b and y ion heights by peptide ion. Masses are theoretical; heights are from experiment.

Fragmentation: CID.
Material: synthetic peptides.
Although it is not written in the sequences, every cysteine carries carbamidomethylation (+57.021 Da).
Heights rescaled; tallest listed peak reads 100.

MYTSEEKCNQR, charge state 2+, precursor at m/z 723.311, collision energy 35
[295.1111,7] b2
[303.1775,6] y2
[396.1588,6] b3
[417.2205,9] y3
[482.2193,4] y7^2
[525.7353,21] y8^2
[576.2591,100] y9^2
[577.2511,84] y4
[612.2334,4] b5
[636.2552,6] b10^2
[657.7908,38] y10^2
[705.3461,98] y5
[741.2760,4] b6
[834.3887,40] y6
[869.3710,6] b7
[963.4313,31] y7
[1029.4016,6] b8
[1050.4633,37] y8
[1143.4446,4] b9
[1151.5110,36] y9
[1271.5031,3] b10

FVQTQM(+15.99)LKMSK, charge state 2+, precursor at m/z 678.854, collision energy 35
[234.1448,22] y2
[247.1441,22] b2
[365.1853,56] y3
[375.2027,22] b3
[441.2328,33] y7^2
[476.2504,22] b4
[491.7567,22] y8^2
[493.2803,44] y4
[496.7653,11] b8^2
[555.7859,67] y9^2
[604.3090,44] b5
[605.8016,67] b10^2
[606.3643,44] y5
[751.3444,11] b6
[753.3997,33] y6
[864.4284,44] b7
[881.4583,33] y7
[982.5060,100] y8
[992.5234,22] b8
[1110.5646,56] y9
[1123.5638,33] b9
[1210.5958,33] b10

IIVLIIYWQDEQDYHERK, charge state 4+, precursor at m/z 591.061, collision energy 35
[227.1754,20] b2
[326.2438,12] b3
[366.6930,5] y5^2
[432.2565,5] y3
[439.3279,20] b4
[449.8690,10] y10^3
[488.2358,7] y7^2
[511.8954,41] y11^3
[552.4119,51] b5
[566.2499,80] y12^3
[569.3154,15] y4
[603.9445,7] y13^3
[610.2706,59] y9^2
[641.6392,24] y14^3
[665.4960,54] b6
[674.2998,76] y10^2
[679.3339,20] y15^3
[732.3787,2] y5
[739.0443,7] b17^3
[750.0514,7] y17^3
[767.3395,100] y11^2
[828.5593,20] b7
[848.8712,76] y12^2
[905.4132,24] y13^2
[961.9552,29] y14^2

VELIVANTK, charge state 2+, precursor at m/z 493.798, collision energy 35
[229.1183,60] b2
[248.1605,2] y2
[342.2024,34] b3
[362.2034,13] y3
[379.7422,9] y7^2
[433.2405,27] y4
[444.2635,6] y8^2
[455.2864,26] b4
[532.3090,64] y5
[554.3548,13] b5
[625.3920,8] b6
[645.3930,45] y6
[739.4349,1] b7
[758.4771,100] y7
[840.4825,1] b8
[887.5197,4] y8

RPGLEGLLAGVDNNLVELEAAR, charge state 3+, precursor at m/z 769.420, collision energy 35
[246.1561,5] y2
[254.1611,2] b2
[317.1932,18] y3
[362.2110,1] b7^2
[394.2191,2] y7^2
[418.7531,4] b8^2
[424.2667,2] b4
[446.2358,28] y4
[454.2716,14] b9^2
[482.7823,12] b10^2
[507.7826,3] y9^2
[532.3166,21] b11^2
[553.3093,4] b5
[559.3198,31] y5
[564.8040,3] y10^2
[589.8300,16] b12^2
[610.3307,3] b6
[622.3175,9] y11^2
[646.8515,11] b13^2
[671.8517,7] y12^2
[688.3624,93] y6
[700.3624,14] y13^2
[703.8730,46] b14^2
[723.4148,16] b7
[735.8810,14] y14^2
[760.4150,42] b15^2
[787.4308,100] y7
[792.4230,10] y15^2
[809.9492,80] b16^2
[836.4988,15] b8
[874.4705,38] b17^2
[877.4758,3] y17^2
[900.5149,26] y8
[907.5359,23] b9
[931.0125,40] b18^2
[964.5574,16] b10
[995.5338,52] b19^2
[998.5391,3] y19^2
[1014.5579,15] y9
[1027.0498,3] y20^2
[1031.0524,34] b20^2
[1063.6259,13] b11
[1066.5709,22] b21^2
[1075.5762,2] y21^2
[1128.6007,11] y10
[1178.6528,5] b12
[1243.6277,20] y11
[1292.6957,2] b13
[1342.6962,1] y12
[1399.7175,5] y13

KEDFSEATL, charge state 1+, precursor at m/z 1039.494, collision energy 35
[373.1718,4] b3
[433.2293,2] y4
[520.2613,9] y5
[607.2722,9] b5
[667.3297,6] y6
[736.3148,43] b6
[782.3567,2] y7
[807.3519,85] b7
[908.3996,100] b8
[911.3993,3] y8

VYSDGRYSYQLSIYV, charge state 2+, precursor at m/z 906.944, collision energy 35
[281.1496,21] y2
[394.2336,3] y3
[465.1980,3] b4
[481.2657,11] y4
[522.2195,2] b5
[546.2433,5] b9^2
[594.3497,12] y5
[610.2725,3] b10^2
[666.8146,14] b11^2
[674.8484,6] y11^2
[678.3206,9] b6
[710.3306,30] b12^2
[722.4083,14] y6
[732.3619,5] y12^2
[766.8726,58] b13^2
[775.8779,9] y13^2
[841.3839,11] b7
[848.4043,100] b14^2
[885.4716,3] y7
[928.4159,6] b8
[1091.4792,15] b9
[1135.5670,3] y9
[1219.5378,20] b10
[1332.6219,32] b11
[1348.6896,3] y11
[1419.6539,12] b12
[1532.7380,41] b13
[1550.7485,5] y13

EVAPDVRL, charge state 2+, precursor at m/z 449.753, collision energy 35
[229.1183,5] b2
[288.2030,21] y2
[300.1554,100] b3
[335.6978,20] y6^2
[387.2714,6] y3
[502.2984,4] y4
[512.2351,2] b5
[599.3511,38] y5
[670.3882,12] y6

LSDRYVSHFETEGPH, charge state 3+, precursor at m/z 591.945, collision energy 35
[236.6293,1] b4^2
[253.1295,8] y2
[310.1510,29] y3
[318.1610,2] b5^2
[408.6798,7] y7^2
[411.2112,1] b7^2
[439.1936,7] y4
[472.2514,64] b4
[477.2092,34] y8^2
[479.7407,92] b8^2
[520.7252,16] y9^2
[540.2413,63] y5
[553.2749,78] b9^2
[570.2595,17] y10^2
[617.7962,63] b10^2
[635.3148,5] b5
[651.7911,33] y11^2
[668.3200,11] b11^2
[669.2839,86] y6
[729.8417,7] y12^2
[732.8413,49] b12^2
[734.3832,52] b6
[761.3521,92] b13^2
[787.3552,12] y13^2
[809.8784,63] b14^2
[816.3522,100] y7
[821.4152,43] b7
[830.8712,17] y14^2
[953.4112,4] y8
[958.4741,26] b8
[1040.4432,3] y9
[1105.5425,4] b9
[1234.5851,2] b10

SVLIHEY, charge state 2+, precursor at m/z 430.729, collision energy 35
[182.0812,3] y1
[187.1077,31] b2
[300.1918,9] b3
[337.6790,9] y5^2
[340.1923,3] b6^2
[413.2758,6] b4
[448.1827,6] y3
[550.3348,1] b5
[561.2667,20] y4
[674.3508,100] y5
[679.3774,2] b6

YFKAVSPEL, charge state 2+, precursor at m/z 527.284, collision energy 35
[261.1445,2] y2
[311.1390,19] b2
[358.1973,42] y3
[397.2158,3] b7^2
[439.2340,5] b3
[445.2293,100] y4
[445.7527,14] y8^2
[461.7371,58] b8^2
[510.2711,8] b4
[544.2977,1] y5
[609.3395,93] b5
[615.3348,6] y6
[696.3715,40] b6
[743.4298,45] y7
[793.4243,4] b7
[890.4982,2] y8
[922.4669,23] b8

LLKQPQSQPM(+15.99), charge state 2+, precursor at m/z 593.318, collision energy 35
[227.1754,6] b2
[263.1060,84] y2
[355.2704,18] b3
[391.1646,6] y3
[398.2398,5] b7^2
[462.2691,3] b8^2
[478.1966,13] y4
[480.2344,15] y8^2
[483.3289,62] b4
[510.7955,18] b9^2
[536.7764,15] y9^2
[580.3817,3] b5
[606.2552,2] y5
[703.3079,63] y6
[708.4403,18] b6
[795.4723,12] b7
[831.3665,67] y7
[923.5309,100] b8
[959.4615,37] y8
[1020.5837,24] b9

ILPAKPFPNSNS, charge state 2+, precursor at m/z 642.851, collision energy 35
[227.1754,3] b2
[310.7101,2] b6^2
[518.2205,5] y5
[523.3602,1] b5
[529.7669,100] y10^2
[533.3082,4] b10^2
[586.3090,3] y11^2
[590.3297,17] b11^2
[620.4130,2] b6
[762.3417,6] y7
[767.4814,4] b7
[890.4366,2] y8
[1058.5265,18] y10
[1065.6091,2] b10